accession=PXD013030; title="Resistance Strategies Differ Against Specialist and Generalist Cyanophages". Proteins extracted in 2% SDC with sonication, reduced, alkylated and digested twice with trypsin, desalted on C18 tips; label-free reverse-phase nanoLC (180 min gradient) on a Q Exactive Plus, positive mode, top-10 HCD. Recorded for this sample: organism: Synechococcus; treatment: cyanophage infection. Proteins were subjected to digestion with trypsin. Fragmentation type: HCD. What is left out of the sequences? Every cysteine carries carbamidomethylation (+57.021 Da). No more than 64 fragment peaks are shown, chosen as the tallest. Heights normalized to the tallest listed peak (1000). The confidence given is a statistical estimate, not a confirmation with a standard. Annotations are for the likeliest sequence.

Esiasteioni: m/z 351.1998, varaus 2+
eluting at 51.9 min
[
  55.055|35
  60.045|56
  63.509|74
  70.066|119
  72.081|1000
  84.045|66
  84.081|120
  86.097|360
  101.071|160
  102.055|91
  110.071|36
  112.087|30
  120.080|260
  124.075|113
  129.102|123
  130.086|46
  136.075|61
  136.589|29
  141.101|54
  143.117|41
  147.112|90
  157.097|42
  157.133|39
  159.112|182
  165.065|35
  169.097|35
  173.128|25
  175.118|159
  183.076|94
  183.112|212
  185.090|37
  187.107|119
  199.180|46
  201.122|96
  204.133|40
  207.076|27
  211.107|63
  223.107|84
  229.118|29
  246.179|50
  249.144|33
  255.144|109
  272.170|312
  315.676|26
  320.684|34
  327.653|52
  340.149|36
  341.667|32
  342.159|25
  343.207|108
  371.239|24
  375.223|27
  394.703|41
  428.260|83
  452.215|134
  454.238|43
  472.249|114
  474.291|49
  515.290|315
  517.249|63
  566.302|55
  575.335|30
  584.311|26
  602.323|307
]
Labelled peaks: 175.118 [y1+ +R], 272.170 [y2+ +P], 371.239 [y3+ +V], 428.260 [y4+ +G], 515.290 [y5+ +S], 602.323 [y6+ +S], 187.107 [b2+ +VS], 255.144 [y2-NH3+], 249.144 [y5-H2O++], 584.311 [y6-H2O+], 169.097 [b2-H2O+], 159.112 [a2+], 129.102 [internal-GV-CO], 157.097 [internal-GV], 60.045 [S immonium], 70.066 [P immonium], 72.081 [V immonium], 112.087 [R-NH3 immonium]
Top hit: VSSGVPR (99%)
PTMs: none | Formula: C29H52N10O10 | Calculated monoisotopic mass: 700.3868 Da | Bonds covered: 6 of 6 | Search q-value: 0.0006 | Measured neutral mass: 700.385 Da